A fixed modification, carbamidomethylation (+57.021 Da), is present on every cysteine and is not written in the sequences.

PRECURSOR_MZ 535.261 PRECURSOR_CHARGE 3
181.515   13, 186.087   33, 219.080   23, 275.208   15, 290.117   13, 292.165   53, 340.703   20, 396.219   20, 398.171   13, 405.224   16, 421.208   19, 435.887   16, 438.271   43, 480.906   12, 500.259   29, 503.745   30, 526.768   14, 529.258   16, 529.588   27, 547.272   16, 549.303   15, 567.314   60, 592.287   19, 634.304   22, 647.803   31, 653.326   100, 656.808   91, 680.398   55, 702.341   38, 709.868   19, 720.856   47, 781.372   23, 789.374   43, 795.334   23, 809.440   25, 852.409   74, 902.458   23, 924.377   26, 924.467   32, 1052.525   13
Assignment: YKEMQDELEYKK
P(correct): 99%
Runners-up: none close
Mods: none
Calculated mass: 1602.7600 Da
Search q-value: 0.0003
Source protein: Intraflagellar transport protein 74 (IFT74, Q6RCE1)
Protein's organism: Chlamydomonas reinhardtii
Neutral mass: 1602.761 Da
Stretches of unproven order: none
Matched peaks: 275.208 [y2], 438.271 [y3], 567.314 [y4], 680.398 [y5], 340.703 [y5++], 809.440 [y6], 405.224 [y6++], 924.467 [y7], 1052.525 [y8], 526.768 [y8++], 592.287 [y9++], 656.808 [y10++], 720.856 [y11++], 480.906 [y11+++], 292.165 [b2], 421.208 [b3], 795.334 [b6], 398.171 [b6++], 924.377 [b7], 549.303 [y4-H2O], 396.219 [y6-H2O++], 647.803 [y10-H2O++], 529.258 [parent-H2O+++], 529.588 [parent-NH3+++]

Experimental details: Origin (species): Chlamydomonas reinhardtii. The sample: strain: CC-4422 (dhc1b-3, mt+); genotype: dhc1b-3 temperature-sensitive dynein-2 heavy chain mutant; material: cilia; treatment: 34 °C for 10 hours, in situ DSSO cross-linking; medium: Tris-acetate-phosphate (TAP); extract: DSSO cross-linked peptides, size exclusion chromatography fraction; fraction: SEC B12. The protein sample was treated with trypsin for digestion. MS/MS acquired on Orbitrap Eclipse.